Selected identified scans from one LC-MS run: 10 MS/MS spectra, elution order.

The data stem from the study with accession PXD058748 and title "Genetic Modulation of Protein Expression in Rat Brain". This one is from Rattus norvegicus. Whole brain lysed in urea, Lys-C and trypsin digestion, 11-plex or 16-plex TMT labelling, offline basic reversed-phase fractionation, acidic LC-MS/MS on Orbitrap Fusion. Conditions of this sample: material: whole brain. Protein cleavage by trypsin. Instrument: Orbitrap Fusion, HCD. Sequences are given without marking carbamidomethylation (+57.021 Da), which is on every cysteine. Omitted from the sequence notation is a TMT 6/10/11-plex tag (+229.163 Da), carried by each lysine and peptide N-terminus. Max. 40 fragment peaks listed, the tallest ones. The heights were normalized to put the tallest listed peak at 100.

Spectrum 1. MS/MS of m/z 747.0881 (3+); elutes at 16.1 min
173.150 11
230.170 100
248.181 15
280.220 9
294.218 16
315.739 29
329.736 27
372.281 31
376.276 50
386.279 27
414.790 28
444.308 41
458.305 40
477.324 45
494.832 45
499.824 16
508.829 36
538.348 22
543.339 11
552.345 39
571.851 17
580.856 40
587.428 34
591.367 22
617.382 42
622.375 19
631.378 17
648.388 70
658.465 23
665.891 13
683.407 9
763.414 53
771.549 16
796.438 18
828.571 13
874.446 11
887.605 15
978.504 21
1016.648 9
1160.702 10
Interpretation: KALGSTSGTSQDGNTK
Confidence in the match: 99%
Formula: C85[13C]12H166N23[15N]3O33
Protein: Triple functional domain protein (Trio, F1M0Z1)
Fragment assignments:
173.150 11 unknown
230.170 100 cleaved tag
248.181 15 unknown
280.220 9 unknown
294.218 16 b1^2+
315.739 29 unknown
329.736 27 b2^2+
372.281 31 unknown
376.276 50 y1
386.279 27 b3^2+
414.790 28 b4^2+
444.308 41 unknown
458.305 40 b5^2+
477.324 45 y2
494.832 45 unknown
499.824 16 b6-H2O^2+
508.829 36 b6^2+
538.348 22 unknown
543.339 11 b7-H2O^2+
552.345 39 b7^2+
571.851 17 b8-H2O^2+
580.856 40 b8^2+
587.428 34 b1
591.367 22 y3
617.382 42 unknown
622.375 19 b9-H2O^2+
631.378 17 b9^2+
648.388 70 y4
658.465 23 b2
665.891 13 b10-H2O^2+
683.407 9 unknown
763.414 53 y5
771.549 16 b3
796.438 18 b12^2+
828.571 13 b4
874.446 11 y6-NH3
887.605 15 unknown
978.504 21 y7
1016.648 9 b6
1160.702 10 b8

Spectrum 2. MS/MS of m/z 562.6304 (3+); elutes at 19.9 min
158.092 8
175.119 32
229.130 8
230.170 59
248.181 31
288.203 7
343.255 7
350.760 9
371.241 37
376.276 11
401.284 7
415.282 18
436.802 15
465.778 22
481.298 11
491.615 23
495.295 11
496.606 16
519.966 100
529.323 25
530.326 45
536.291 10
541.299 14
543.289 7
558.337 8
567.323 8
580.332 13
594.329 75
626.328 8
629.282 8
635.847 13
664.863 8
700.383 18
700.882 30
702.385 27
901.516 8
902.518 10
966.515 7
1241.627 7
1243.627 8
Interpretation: LKECM(+15.99)DM(+15.99)LR
Confidence in the match: 90%
Formula: C64[13C]8H126N16[15N]2O21S3
Protein: Glutaminase kidney isoform, mitochondrial (Gls, P13264)
Fragment assignments:
158.092 8 y1-NH3
175.119 32 y1
229.130 8 unknown
230.170 59 cleaved tag
248.181 31 unknown
288.203 7 y2
343.255 7 b1
350.760 9 b2^2+
371.241 37 y3-CH4SO
376.276 11 unknown
401.284 7 unknown
415.282 18 b3^2+
436.802 15 unknown
465.778 22 unknown
481.298 11 unknown
491.615 23 unknown
495.295 11 b4^2+
496.606 16 unknown
519.966 100 unknown
529.323 25 unknown
530.326 45 unknown
536.291 10 unknown
541.299 14 parent-CH4SO^3+
543.289 7 unknown
558.337 8 unknown
567.323 8 unknown
580.332 13 unknown
594.329 75 unknown
626.328 8 b6^2+
629.282 8 unknown
635.847 13 unknown
664.863 8 unknown
700.383 18 unknown
700.882 30 unknown
702.385 27 unknown
901.516 8 unknown
902.518 10 unknown
966.515 7 unknown
1241.627 7 unknown
1243.627 8 unknown

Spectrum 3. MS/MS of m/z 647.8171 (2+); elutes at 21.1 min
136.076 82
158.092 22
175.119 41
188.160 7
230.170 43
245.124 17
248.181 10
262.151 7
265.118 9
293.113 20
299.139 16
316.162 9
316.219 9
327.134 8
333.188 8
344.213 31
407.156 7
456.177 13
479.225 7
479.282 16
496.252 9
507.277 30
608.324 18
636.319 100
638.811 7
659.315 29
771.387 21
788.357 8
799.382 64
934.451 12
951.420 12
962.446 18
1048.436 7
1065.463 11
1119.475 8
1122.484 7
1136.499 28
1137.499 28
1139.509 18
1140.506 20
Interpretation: NYEYYASR
Confidence in the match: 99%
Formula: C56[13C]4H84N13[15N]O18
Protein: 3'(2'),5'-bisphosphate nucleotidase 1 (Bpnt1, Q9Z1N4)
Fragment assignments:
136.076 82 immonium Y
158.092 22 y1-NH3
175.119 41 y1
188.160 7 unknown
230.170 43 cleaved tag
245.124 17 y2-NH3
248.181 10 unknown
262.151 7 y2
265.118 9 int. YE-CO
293.113 20 int. YE
299.139 16 int. YY-CO
316.162 9 y3-NH3
316.219 9 a1
327.134 8 int. YY
333.188 8 y3
344.213 31 b1
407.156 7 unknown
456.177 13 int. YEY
479.225 7 y4-NH3
479.282 16 a2
496.252 9 y4
507.277 30 b2
608.324 18 a3
636.319 100 b3
638.811 7 parent-H2O^2+
659.315 29 y5
771.387 21 a4
788.357 8 y6
799.382 64 b4
934.451 12 a5
951.420 12 y7
962.446 18 b5
1048.436 7 unknown
1065.463 11 unknown
1119.475 8 unknown
1122.484 7 unknown
1136.499 28 unknown
1137.499 28 unknown
1139.509 18 unknown
1140.506 20 unknown

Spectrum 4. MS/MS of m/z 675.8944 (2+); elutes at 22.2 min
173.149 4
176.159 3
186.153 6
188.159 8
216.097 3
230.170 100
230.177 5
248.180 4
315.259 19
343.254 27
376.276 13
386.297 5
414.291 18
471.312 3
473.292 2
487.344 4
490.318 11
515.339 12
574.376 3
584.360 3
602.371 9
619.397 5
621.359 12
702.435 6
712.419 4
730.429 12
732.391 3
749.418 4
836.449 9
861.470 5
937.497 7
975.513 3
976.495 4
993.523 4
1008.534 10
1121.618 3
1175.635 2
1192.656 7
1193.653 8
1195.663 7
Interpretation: LATSQMNK
Confidence in the match: 99%
Formula: C52[13C]8H105N13[15N]2O17S
Fragment assignments:
173.149 4 unknown
176.159 3 unknown
186.153 6 unknown
188.159 8 unknown
216.097 3 int. SQ
230.170 100 cleaved tag
230.177 5 unknown
248.180 4 unknown
315.259 19 a1
343.254 27 b1
376.276 13 y1
386.297 5 a2
414.291 18 b2
471.312 3 unknown
473.292 2 y2-NH3
487.344 4 a3
490.318 11 y2
515.339 12 b3
574.376 3 a4
584.360 3 b4-H2O
602.371 9 b4
619.397 5 unknown
621.359 12 y3
702.435 6 a5
712.419 4 b5-H2O
730.429 12 b5
732.391 3 y4-NH3
749.418 4 y4
836.449 9 y5
861.470 5 b6
937.497 7 y6
975.513 3 b7
976.495 4 unknown
993.523 4 unknown
1008.534 10 y7
1121.618 3 unknown
1175.635 2 unknown
1192.656 7 unknown
1193.653 8 unknown
1195.663 7 unknown

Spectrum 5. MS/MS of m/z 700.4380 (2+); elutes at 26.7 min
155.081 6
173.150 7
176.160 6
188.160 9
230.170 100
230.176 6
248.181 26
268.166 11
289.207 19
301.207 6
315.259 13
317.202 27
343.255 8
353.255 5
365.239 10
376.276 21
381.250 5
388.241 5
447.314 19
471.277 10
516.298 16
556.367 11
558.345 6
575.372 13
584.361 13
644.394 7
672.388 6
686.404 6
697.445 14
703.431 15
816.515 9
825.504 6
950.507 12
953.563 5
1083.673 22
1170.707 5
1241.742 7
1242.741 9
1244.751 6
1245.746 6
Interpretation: SPGLLQQAK
Confidence in the match: 99%
Formula: C57[13C]8H112N14[15N]2O17
Protein: Ring finger protein 213 (Rnf213, A0A8I6AKP6)
Fragment assignments:
155.081 6 int. PG
173.150 7 unknown
176.160 6 unknown
188.160 9 unknown
230.170 100 cleaved tag
230.176 6 unknown
248.181 26 unknown
268.166 11 int. PGL
289.207 19 a1
301.207 6 unknown
315.259 13 unknown
317.202 27 b1
343.255 8 unknown
353.255 5 unknown
365.239 10 unknown
376.276 21 y1
381.250 5 int. PGLL
388.241 5 unknown
447.314 19 y2
471.277 10 b3
516.298 16 unknown
556.367 11 a4
558.345 6 y3-NH3
575.372 13 y3
584.361 13 b4
644.394 7 unknown
672.388 6 unknown
686.404 6 y4-NH3
697.445 14 b5
703.431 15 y4
816.515 9 y5
825.504 6 b6
950.507 12 unknown
953.563 5 b7
1083.673 22 y8
1170.707 5 unknown
1241.742 7 unknown
1242.741 9 unknown
1244.751 6 unknown
1245.746 6 unknown

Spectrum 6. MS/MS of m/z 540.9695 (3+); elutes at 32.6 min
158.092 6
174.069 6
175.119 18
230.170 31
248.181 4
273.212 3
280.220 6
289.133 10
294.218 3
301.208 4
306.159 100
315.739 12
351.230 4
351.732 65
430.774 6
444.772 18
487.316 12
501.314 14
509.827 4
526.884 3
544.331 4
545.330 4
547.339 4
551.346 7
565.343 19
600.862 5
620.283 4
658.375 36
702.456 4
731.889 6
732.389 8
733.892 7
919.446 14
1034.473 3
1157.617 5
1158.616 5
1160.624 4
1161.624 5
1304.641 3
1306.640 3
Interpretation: KDWLQADMR
Confidence in the match: 99%
Formula: C66[13C]8H119N17[15N]2O19S
Fragment assignments:
158.092 6 y1-NH3
174.069 6 unknown
175.119 18 y1
230.170 31 cleaved tag
248.181 4 unknown
273.212 3 unknown
280.220 6 unknown
289.133 10 y2-NH3
294.218 3 b1^2+
301.208 4 unknown
306.159 100 y2
315.739 12 unknown
351.230 4 unknown
351.732 65 b2^2+
430.774 6 unknown
444.772 18 b3^2+
487.316 12 unknown
501.314 14 b4^2+
509.827 4 unknown
526.884 3 unknown
544.331 4 unknown
545.330 4 unknown
547.339 4 unknown
551.346 7 unknown
565.343 19 b5^2+
600.862 5 b6^2+
620.283 4 y5
658.375 36 b7^2+
702.456 4 b2
731.889 6 unknown
732.389 8 unknown
733.892 7 unknown
919.446 14 y7
1034.473 3 y8
1157.617 5 unknown
1158.616 5 unknown
1160.624 4 unknown
1161.624 5 unknown
1304.641 3 unknown
1306.640 3 unknown

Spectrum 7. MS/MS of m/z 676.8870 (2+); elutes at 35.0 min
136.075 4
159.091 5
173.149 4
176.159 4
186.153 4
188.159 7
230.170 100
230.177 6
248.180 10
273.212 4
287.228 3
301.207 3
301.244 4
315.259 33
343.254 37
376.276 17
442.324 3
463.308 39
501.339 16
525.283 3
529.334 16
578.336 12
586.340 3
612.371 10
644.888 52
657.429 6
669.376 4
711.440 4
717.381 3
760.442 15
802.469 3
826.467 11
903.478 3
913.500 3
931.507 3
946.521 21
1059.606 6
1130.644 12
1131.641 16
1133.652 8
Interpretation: IWM(+15.99)VDSK
Confidence in the match: 98%
Formula: C56[13C]8H103N11[15N]2O16S
Protein: Malic enzyme (Me3, A0A0G2K4C6)
Fragment assignments:
136.075 4 unknown
159.091 5 immonium W
173.149 4 unknown
176.159 4 unknown
186.153 4 unknown
188.159 7 unknown
230.170 100 cleaved tag
230.177 6 unknown
248.180 10 unknown
273.212 4 unknown
287.228 3 unknown
301.207 3 unknown
301.244 4 unknown
315.259 33 a1
343.254 37 b1
376.276 17 y1
442.324 3 unknown
463.308 39 y2
501.339 16 a2
525.283 3 unknown
529.334 16 b2
578.336 12 y3
586.340 3 unknown
612.371 10 b3-CH4SO
644.888 52 parent-CH4SO^2+
657.429 6 unknown
669.376 4 unknown
711.440 4 b4-CH4SO
717.381 3 unknown
760.442 15 y5-CH4SO
802.469 3 unknown
826.467 11 b5-CH4SO
903.478 3 unknown
913.500 3 b6-CH4SO
931.507 3 unknown
946.521 21 y6-CH4SO
1059.606 6 unknown
1130.644 12 unknown
1131.641 16 unknown
1133.652 8 unknown

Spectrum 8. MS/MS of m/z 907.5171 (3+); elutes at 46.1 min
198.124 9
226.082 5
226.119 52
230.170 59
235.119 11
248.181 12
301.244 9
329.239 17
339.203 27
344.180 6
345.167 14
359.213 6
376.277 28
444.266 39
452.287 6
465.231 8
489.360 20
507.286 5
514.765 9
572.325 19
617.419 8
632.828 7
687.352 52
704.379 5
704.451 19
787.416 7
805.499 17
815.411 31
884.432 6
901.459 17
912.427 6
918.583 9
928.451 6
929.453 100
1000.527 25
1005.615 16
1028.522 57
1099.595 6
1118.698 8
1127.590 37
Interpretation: VDQDQNVVHPQLLSLTSQLK
Confidence in the match: 99%
Formula: C114[13C]8H204N30[15N]2O37
Protein: Solute carrier family 12 member 5 (Slc12a5, Q63633)
Fragment assignments:
198.124 9 int. PQ-CO
226.082 5 unknown
226.119 52 int. PQ
230.170 59 cleaved tag
235.119 11 int. HP
248.181 12 unknown
301.244 9 a1
329.239 17 b1
339.203 27 int. PQL
344.180 6 unknown
345.167 14 unknown
359.213 6 unknown
376.277 28 y1
444.266 39 b2
452.287 6 int. PQLL
465.231 8 unknown
489.360 20 y2
507.286 5 unknown
514.765 9 unknown
572.325 19 b3
617.419 8 y3
632.828 7 b9^2+
687.352 52 b4
704.379 5 unknown
704.451 19 y4
787.416 7 a5
805.499 17 y5
815.411 31 b5
884.432 6 unknown
901.459 17 a6
912.427 6 b6-NH3
918.583 9 y6
928.451 6 unknown
929.453 100 b6
1000.527 25 a7
1005.615 16 y7
1028.522 57 b7
1099.595 6 a8
1118.698 8 y8
1127.590 37 b8

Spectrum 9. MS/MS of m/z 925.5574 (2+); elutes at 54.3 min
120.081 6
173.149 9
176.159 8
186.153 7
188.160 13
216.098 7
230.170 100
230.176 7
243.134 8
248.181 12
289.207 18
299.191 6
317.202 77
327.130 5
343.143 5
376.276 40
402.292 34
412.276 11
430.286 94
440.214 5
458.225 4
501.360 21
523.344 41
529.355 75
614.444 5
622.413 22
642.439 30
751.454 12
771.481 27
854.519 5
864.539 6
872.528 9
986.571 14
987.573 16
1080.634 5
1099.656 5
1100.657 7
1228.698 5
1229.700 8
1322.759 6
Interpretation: SLVLETNLEVFK
Confidence in the match: 99%
Formula: C80[13C]8H146N16[15N]2O24
Protein: Dehydrogenase/reductase 7 (Dhrs7, D4A0T8)
Fragment assignments:
120.081 6 immonium F
173.149 9 unknown
176.159 8 unknown
186.153 7 unknown
188.160 13 unknown
216.098 7 int. TN
230.170 100 cleaved tag
230.176 7 unknown
243.134 8 int. LE
248.181 12 unknown
289.207 18 a1
299.191 6 unknown
317.202 77 b1
327.130 5 unknown
343.143 5 unknown
376.276 40 y1
402.292 34 a2
412.276 11 b2-H2O
430.286 94 b2
440.214 5 unknown
458.225 4 int. LETN
501.360 21 a3
523.344 41 y2
529.355 75 b3
614.444 5 a4
622.413 22 y3
642.439 30 b4
751.454 12 y4
771.481 27 b5
854.519 5 b6-H2O
864.539 6 y5
872.528 9 b6
986.571 14 b7
987.573 16 b7 iso1
1080.634 5 unknown
1099.656 5 b8
1100.657 7 unknown
1228.698 5 b9
1229.700 8 unknown
1322.759 6 unknown

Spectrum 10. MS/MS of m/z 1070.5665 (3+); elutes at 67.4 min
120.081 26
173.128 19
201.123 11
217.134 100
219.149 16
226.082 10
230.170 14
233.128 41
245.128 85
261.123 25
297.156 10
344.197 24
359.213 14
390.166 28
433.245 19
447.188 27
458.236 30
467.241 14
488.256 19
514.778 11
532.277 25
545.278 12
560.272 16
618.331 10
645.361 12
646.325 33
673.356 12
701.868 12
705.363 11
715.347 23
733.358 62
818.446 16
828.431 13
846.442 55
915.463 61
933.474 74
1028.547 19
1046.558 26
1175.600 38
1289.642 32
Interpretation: EEGTSLSLENLSLNPYEGLLLQFPFVA
Confidence in the match: 90%
Formula: C145[13C]4H230N31[15N]O46
Protein: Amino acid transporter heavy chain SLC3A2 (Slc3a2, Q794F9)
Fragment assignments:
120.081 26 immonium F
173.128 19 int. SL-CO
201.123 11 int. SL
217.134 100 int. FP-CO
219.149 16 unknown
226.082 10 unknown
230.170 14 cleaved tag
233.128 41 int. PY-CO
245.128 85 int. FP
261.123 25 int. PY
297.156 10 unknown
344.197 24 int. PFV
359.213 14 b1
390.166 28 int. PYE
433.245 19 y4
447.188 27 int. PYEG
458.236 30 unknown
467.241 14 unknown
488.256 19 b2
514.778 11 unknown
532.277 25 unknown
545.278 12 b3
560.272 16 int. PYEGL
618.331 10 a4
645.361 12 unknown
646.325 33 b4
673.356 12 int. PYEGLL
701.868 12 unknown
705.363 11 a5
715.347 23 b5-H2O
733.358 62 b5
818.446 16 a6
828.431 13 b6-H2O
846.442 55 b6
915.463 61 b7-H2O
933.474 74 b7
1028.547 19 b8-H2O
1046.558 26 b8
1175.600 38 b9
1289.642 32 b10